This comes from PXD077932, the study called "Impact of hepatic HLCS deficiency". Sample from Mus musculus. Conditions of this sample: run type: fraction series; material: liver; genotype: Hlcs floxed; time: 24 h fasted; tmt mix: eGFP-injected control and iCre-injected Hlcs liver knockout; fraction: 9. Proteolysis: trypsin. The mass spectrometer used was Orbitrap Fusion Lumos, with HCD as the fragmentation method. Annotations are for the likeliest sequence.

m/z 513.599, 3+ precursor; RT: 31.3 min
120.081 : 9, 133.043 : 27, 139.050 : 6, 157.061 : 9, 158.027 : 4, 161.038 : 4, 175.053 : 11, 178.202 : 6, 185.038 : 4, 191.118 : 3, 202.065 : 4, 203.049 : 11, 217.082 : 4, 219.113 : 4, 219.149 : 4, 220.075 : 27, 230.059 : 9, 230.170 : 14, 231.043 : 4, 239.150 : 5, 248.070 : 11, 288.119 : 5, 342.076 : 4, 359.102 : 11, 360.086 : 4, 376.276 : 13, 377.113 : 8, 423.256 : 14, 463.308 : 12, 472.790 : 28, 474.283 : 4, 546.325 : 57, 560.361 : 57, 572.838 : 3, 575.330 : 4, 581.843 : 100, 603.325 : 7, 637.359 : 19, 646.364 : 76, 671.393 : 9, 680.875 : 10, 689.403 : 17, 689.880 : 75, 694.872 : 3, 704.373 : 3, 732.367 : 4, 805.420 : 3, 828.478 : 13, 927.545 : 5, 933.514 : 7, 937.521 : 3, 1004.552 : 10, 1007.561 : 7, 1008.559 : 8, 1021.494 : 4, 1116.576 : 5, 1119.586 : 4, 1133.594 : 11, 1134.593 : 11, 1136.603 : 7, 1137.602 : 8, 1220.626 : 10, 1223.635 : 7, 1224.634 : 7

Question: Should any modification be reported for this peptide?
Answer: Yes (carbamidomethylation on C1 and a TMT 6/10/11-plex tag on K11).

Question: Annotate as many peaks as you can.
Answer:
  376.28 y1 +K[TMT6plex]
  463.31 y2 +S
  560.36 y3 +P
  689.40 y4 +E
  423.26 y5^2 +R
  472.79 y6^2 +V
  546.33 y7^2 +F
  581.84 y8^2 +A
  646.36 y9^2 +E
  689.88 y10^2 +S
  248.07 b2 +C[Carbamidomethyl]S
  377.11 b3 +E
  671.39 y4-18
  828.48 y5-17
  927.55 y6-17
  572.84 y8-18^2
  637.36 y9-18^2
  680.88 y10-18^2
  230.06 b2-18
  359.10 b3-18
  133.04 a1
  220.08 a2
  191.12 internal-AF-28
  217.08 internal-SE
  219.11 internal-AF
  288.12 internal-SEA
  474.28 internal-AFVR
  120.08 imm F
  230.17 whole tag

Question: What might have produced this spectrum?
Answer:
  C[Carbamidomethyl]SEAFVREPSK[TMT6plex], probability 99%